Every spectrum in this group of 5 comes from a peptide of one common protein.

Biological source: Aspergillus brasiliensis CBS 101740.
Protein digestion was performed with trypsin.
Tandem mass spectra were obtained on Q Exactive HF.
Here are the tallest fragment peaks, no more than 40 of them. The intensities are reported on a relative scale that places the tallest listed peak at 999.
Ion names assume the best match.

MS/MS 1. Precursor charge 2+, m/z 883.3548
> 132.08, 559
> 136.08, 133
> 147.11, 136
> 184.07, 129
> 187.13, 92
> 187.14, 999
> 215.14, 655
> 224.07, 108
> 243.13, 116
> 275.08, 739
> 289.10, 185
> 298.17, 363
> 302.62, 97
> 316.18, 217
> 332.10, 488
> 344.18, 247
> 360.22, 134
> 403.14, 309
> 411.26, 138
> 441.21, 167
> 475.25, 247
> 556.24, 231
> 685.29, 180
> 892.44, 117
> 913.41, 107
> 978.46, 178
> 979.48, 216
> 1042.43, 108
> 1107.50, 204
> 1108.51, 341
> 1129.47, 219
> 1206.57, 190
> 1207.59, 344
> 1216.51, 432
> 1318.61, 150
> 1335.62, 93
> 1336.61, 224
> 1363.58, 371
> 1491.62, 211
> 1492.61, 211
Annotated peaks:
y1 +K: 147.11
y3 +YM: 441.21
y4 +D: 556.24
y5 +E: 685.29
y7 +EV: 913.41
y8 +E: 1042.43
y9 +S: 1129.47
y10 +S: 1216.51
y11 +F: 1363.58
y13 +GA: 1491.62
b2 +NC(cam): 275.08
b3 +G: 332.10
b4 +A: 403.14
internal C(cam)GA: 289.10
imm(Y): 136.08
Rank 1: NC(cam)GAFSSEEVEDYMK
Assignment confidence: secure, 99%

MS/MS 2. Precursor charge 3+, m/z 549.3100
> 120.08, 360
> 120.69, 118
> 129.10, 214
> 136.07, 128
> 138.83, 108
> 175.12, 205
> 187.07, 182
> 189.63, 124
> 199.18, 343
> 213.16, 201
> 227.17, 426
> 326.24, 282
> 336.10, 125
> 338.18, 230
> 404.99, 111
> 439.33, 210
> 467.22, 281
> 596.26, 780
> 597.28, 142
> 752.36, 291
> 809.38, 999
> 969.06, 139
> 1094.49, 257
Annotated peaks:
y1 +R: 175.12
y2 +Y: 338.18
y3 +E: 467.22
y4 +E: 596.26
y6 +GV: 752.36
y7 +G: 809.38
b2 +IL: 227.17
b3 +V: 326.24
b4 +L: 439.33
a2: 199.18
internal GE: 187.07
internal LV: 213.16
imm(Y): 136.07
Rank 1: ILVLLGEVGGVEEYR
Assignment confidence: secure, 99%

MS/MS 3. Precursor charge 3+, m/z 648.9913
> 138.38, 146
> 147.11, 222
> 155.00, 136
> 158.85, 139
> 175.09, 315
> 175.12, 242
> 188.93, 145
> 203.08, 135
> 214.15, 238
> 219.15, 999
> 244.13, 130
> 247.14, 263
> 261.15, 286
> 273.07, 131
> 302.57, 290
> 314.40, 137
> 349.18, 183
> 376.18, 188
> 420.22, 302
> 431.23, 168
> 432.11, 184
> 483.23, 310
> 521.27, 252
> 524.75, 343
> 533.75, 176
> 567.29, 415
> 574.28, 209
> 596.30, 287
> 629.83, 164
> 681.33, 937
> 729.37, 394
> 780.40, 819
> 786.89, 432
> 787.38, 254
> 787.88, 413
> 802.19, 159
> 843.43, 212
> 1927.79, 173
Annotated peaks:
y1 +R: 175.12
y3 +SS: 349.18
y4 +A: 420.22
y5 +F: 567.29
y6 +N: 681.33
y7 +V: 780.40
b2 +AM: 203.08
b7++: 376.18
b9++ +VD: 483.23
b10++ +T: 533.75
y8-H2O++: 431.23
b5-H2O: 521.27
b10-H2O++: 524.75
b11-H2O++: 574.28
a2: 175.09
Rank 1: AMAKHPDVDTVVNFASSR
Assignment confidence: secure, 99%

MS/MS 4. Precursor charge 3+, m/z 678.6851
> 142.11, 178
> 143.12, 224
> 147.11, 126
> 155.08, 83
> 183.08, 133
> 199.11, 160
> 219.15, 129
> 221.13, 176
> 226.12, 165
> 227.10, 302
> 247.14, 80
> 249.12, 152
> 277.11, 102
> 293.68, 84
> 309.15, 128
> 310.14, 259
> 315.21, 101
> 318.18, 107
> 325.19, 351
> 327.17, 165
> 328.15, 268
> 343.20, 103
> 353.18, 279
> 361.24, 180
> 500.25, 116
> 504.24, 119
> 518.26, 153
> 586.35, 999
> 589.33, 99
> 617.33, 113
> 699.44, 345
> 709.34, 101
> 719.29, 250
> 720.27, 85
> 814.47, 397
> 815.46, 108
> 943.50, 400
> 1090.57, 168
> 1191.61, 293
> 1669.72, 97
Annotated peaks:
y1 +K: 147.11
y3 +TL: 361.24
y5 +PQ: 586.35
y5++: 293.68
y6 +L: 699.44
y7 +D: 814.47
y8 +E: 943.50
y9 +F: 1090.57
y10 +T: 1191.61
b5: 518.26
b6 +V: 617.33
b2-H2O: 183.08
b4-H2O: 353.18
b5-H2O: 500.25
a6: 589.33
internal PE-CO: 199.11
internal FV-CO: 219.15
internal TF-CO: 221.13
internal PQ: 226.12
internal PE: 227.10
internal FV: 247.14
internal TF: 249.12
internal PQT-H2O: 309.15
internal PET-H2O: 310.14
internal GIF: 318.18
internal QTL-H2O: 325.19
internal PQT: 327.17
internal PET: 328.15
internal QTL: 343.20
internal PETFED: 719.29
Rank 1: EAGIFVPETFEDLPQTLK
Assignment confidence: secure, 99%

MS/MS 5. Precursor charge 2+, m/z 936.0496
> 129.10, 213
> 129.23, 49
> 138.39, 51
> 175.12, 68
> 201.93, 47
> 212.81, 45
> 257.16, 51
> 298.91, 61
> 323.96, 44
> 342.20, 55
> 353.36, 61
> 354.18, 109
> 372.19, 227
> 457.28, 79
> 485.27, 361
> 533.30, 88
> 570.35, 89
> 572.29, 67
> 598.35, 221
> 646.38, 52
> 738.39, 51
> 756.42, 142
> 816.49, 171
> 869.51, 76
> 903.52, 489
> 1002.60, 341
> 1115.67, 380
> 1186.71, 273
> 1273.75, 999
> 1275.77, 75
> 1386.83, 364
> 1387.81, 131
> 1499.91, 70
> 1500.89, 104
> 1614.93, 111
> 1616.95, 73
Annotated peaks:
y1 +R: 175.12
y5: 533.30
y6 +L: 646.38
y8 +GL: 816.49
y9 +S: 903.52
y10 +V: 1002.60
y11 +L: 1115.67
y12 +A: 1186.71
y13 +S: 1273.75
y14 +I: 1386.83
y15 +L: 1499.91
y16 +D: 1614.93
b3 +AGK: 257.16
b4 +D: 372.19
b5 +L: 485.27
b6 +I: 598.35
b8 +SA: 756.42
b9 +L: 869.51
b4-H2O: 354.18
a5: 457.28
a6: 570.35
internal DLI: 342.20
Rank 1: AGKDLISALVSGLLTIGSR
Assignment confidence: secure, 99%

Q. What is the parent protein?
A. ATP citrate synthase (ASPBRDRAFT_113236, A0A1L9V0Q9).

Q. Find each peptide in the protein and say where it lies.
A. AMAKHPDVDTVVNFASSR (104-121), ILVLLGEVGGVEEYR (257-271), EAGIFVPETFEDLPQTLK (326-343), AGKDLISALVSGLLTIGSR (461-479), NCGAFSSEEVEDYMK (584-598).

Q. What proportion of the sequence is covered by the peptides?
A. Residues covered: 85; residues in the protein: 656; coverage: 13%.